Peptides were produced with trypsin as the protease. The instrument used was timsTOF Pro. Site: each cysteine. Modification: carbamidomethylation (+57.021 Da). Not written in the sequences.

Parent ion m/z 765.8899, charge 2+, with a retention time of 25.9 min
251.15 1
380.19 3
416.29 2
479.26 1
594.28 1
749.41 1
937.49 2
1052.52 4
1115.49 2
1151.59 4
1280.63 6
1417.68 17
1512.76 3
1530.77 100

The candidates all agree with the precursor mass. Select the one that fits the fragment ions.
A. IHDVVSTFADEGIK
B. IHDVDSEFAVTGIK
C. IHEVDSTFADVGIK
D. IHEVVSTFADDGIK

Answer: C
Matches (b and y ions) = 2 for A, 2 for B, 11 for C and 6 for D.

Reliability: 99%
Identified fragments:
251.15,b2
380.19,b3
416.29,y4
479.26,b4
594.28,b5
749.41,y7
937.49,y9
1052.52,y10
1115.49,b10
1151.59,y11
1280.63,y12
1417.68,y13
1530.77,precursor